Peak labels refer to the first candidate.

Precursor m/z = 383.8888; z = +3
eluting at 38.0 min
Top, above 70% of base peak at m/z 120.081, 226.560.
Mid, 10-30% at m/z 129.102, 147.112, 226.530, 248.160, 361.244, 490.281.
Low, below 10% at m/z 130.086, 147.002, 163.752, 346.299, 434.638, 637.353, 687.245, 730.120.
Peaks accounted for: y(1) at 147.11, y(2) at 248.16, y(3) at 361.24, y(4) at 490.28, y(5) at 637.35, y(1)-H2O at 129.10, y(1)-NH3 at 130.09, imm F at 120.08
Interpretation: KVGEVFEITK - secure, 99%
Modified residues: none
Molecular formula: C53H88N12O16
Theoretical neutral mass: 1148.6441 Da
Share of listed intensity explained: 51%
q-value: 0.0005
From protein: Uncharacterized conserved protein, DUF1015 family (SAMN02745226_00796, A0A1M7SDN8)
Position in protein: 272-281
Observed mass: 1148.645 Da

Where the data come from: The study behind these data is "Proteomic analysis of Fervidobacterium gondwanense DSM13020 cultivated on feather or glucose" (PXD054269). In terms of species, the sample is from Fervidobacterium gondwanense DSM 13020. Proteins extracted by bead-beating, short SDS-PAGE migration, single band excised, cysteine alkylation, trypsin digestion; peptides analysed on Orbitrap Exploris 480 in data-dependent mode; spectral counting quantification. Experimental condition: strain: DSM 13020; genome: CP126501. Enzyme used for proteolysis: trypsin. Acquisition instrument: Orbitrap Exploris 480.